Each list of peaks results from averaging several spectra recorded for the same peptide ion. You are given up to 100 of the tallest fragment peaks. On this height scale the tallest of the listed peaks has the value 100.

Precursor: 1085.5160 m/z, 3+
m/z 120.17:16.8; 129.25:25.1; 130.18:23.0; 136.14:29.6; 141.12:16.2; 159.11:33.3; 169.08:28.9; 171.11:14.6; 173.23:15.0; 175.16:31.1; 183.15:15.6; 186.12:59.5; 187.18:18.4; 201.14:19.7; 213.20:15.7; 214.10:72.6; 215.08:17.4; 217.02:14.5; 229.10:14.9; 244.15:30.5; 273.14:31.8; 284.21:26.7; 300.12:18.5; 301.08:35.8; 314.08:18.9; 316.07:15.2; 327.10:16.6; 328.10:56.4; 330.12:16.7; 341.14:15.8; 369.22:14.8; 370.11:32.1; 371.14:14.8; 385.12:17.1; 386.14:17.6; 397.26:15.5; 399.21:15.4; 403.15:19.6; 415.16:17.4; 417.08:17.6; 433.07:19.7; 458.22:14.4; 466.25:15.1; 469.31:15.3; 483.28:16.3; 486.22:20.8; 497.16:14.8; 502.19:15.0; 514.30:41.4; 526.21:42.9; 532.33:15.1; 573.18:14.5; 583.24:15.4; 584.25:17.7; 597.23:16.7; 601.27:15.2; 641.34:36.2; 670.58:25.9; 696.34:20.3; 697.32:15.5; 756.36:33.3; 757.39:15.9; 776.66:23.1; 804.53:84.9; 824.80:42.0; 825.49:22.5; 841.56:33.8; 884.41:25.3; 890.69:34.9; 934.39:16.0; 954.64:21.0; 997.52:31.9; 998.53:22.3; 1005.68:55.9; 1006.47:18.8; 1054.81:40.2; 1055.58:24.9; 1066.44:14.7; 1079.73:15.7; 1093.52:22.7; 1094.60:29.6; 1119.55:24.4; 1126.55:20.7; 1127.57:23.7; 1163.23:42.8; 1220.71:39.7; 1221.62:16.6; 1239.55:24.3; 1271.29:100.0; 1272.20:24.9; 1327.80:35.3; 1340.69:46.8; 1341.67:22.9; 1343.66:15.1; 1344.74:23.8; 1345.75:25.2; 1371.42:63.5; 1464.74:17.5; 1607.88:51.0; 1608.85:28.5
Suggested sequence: NVNWSITDSEVTEGDPAVTLELKDDTYSR
Probability: 0.99
Elemental formula: C139H216N36O54; Theoretical neutral mass: 3253.5263 Da; Share of listed intensity explained: 55%; Bond coverage: 22 of 28
What each peak is:
1271.29 y23^2
804.53 y14^2
214.10 b2
1371.42 y25^2
186.12 a2
328.10 b3
1005.68 y18^2
1607.88 y14
1340.69 y11
526.21 y4
1163.23 y21^2
824.80 b15^2
514.30 b4
1054.81 y19^2
1220.71 y22^2
641.34 y5
1327.80 y24^2
890.69 y16^2
159.11 immonium W
756.36 y6
997.52 y8
175.16 y1
244.15 y2-H2O
136.14 immonium Y
1608.85 y14 13C
884.41 y7
1119.55 y20^2
1239.55 y10
1341.67 y11 13C
998.53 y8 13C
1126.55 y9
696.34 b6-H2O
300.12 a3
584.25 b5-NH3
757.39 y6 13C
213.20 y3^2
1079.73 precursor-H2O^3
583.24 b5-H2O
601.27 b5

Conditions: Sample origin: Zea mays. Fragmentation was carried out by HCD. Fragment m/z values are accurate only to about 0.5.